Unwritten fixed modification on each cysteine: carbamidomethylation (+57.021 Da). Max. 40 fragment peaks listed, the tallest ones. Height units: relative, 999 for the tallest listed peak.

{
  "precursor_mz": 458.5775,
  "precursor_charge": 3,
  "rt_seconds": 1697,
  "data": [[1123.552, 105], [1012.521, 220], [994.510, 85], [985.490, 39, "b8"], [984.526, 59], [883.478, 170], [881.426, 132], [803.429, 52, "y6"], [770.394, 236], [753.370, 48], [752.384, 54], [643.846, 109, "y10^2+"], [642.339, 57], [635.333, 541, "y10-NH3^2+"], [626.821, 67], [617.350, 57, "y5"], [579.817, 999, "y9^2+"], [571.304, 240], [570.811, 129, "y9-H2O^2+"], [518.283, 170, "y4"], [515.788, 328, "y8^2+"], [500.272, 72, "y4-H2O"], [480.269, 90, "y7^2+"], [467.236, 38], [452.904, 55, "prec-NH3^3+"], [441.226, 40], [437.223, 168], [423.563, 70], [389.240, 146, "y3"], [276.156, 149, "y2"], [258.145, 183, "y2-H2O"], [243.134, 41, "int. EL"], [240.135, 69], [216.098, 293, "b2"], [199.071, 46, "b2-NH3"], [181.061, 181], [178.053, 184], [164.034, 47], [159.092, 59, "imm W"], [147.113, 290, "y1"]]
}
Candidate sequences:
#1 SQQARWVELEK | 99%
Formula: C60H96N18O19
Mass error: +0.6 ppm
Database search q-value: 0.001
Neutral mass: 1372.711 Da

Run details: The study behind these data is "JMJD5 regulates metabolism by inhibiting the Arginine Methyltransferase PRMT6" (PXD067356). Species in the dataset: Homo sapiens and Mus musculus. Sample details: genotype: JMJD5 wild type. Digestion: trypsin. Acquisition details: instrument Orbitrap Fusion Lumos, fragmentation HCD.